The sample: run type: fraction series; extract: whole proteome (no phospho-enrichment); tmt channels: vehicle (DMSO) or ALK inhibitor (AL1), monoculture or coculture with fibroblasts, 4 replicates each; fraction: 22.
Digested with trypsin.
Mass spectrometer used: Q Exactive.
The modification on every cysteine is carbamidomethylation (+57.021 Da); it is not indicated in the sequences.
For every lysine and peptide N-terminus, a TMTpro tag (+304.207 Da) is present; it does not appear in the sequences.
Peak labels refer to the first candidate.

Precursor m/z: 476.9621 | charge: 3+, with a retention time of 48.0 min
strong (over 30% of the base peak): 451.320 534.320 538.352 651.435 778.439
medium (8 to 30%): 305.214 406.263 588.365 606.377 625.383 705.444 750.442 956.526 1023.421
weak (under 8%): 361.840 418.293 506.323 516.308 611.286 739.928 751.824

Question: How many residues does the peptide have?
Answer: Peptide length = 7 residues.

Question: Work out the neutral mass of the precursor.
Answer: 1427.864 Da, i.e. (m/z − 1.00728) × 3.

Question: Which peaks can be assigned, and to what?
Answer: 305.214 is tag ion | 406.263 is b1 | 451.320 is y1 | 506.323 is a2 | 516.308 is b2-H2O | 534.320 is b2 | 538.352 is y2 | 651.435 is y3 | 750.442 is a4 | 778.439 is b4

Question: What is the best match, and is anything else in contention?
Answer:
#1 TQPFISK [98%]

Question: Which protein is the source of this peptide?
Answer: Signal recognition particle subunit SRP54 (SRP54, P61011), residues 287 to 293.

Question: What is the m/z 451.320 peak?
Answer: At m/z 451.320 the ion is y1, which denotes the last residue (K), charge 1+.

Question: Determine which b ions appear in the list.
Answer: b1, b2 and b4.

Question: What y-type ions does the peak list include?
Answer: y1, y2 and y3.